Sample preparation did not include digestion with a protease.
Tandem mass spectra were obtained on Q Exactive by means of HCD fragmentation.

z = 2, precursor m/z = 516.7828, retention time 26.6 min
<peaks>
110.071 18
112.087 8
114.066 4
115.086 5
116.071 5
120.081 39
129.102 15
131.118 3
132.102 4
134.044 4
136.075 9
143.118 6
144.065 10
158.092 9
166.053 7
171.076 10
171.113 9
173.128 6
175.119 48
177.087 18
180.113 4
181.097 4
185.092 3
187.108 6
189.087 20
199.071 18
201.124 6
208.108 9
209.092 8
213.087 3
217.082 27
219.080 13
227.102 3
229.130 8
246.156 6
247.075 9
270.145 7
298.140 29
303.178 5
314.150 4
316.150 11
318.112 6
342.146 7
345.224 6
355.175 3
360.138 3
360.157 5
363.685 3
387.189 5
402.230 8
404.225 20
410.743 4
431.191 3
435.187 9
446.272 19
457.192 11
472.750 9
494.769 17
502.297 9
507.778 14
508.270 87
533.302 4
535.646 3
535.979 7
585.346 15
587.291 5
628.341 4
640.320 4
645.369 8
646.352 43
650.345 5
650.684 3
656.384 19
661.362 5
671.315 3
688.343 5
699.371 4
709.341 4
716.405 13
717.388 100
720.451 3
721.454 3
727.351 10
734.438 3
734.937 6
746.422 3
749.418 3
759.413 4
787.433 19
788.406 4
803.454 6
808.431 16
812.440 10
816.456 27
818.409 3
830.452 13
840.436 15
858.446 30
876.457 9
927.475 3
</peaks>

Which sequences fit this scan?
[Gln->pyro-Glu]-QTFARTVAR (confidence 0.99)

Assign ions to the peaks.
y1 = 175.119, y2 = 246.156, y3 = 345.224, y4 = 446.272, y7(2+) = 410.743, b2 = 213.087, b3 = 360.157, b4 = 431.191, b5 = 587.291, b6 = 688.343, b8 = 858.446, y1-NH3 = 158.092, y2-NH3 = 229.130, y5-NH3 = 585.346, y6-NH3 = 656.384, y7-NH3 = 803.454, y7-NH3(2+) = 402.230, b3-H2O = 342.146, b6-NH3 = 671.315, b8-H2O = 840.436, a2 = 185.092, a8 = 830.452, precursor-H2O(2+) = 507.778, precursor-NH3(2+) = 508.270, imm. R-NH3 = 112.087, imm. F = 120.081

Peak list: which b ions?
b2, b3, b4, b5, b6 and b8.

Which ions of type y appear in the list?
y1, y2, y3, y4 and y7.

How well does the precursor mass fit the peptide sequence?
The calculated m/z equals 516.7829; accordingly, the error equals -0.2 ppm.

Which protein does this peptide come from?
Transcription factor MafG (MAFG, O15525), residues 115 to 123; the same sequence is also encoded elsewhere (other genes: 1).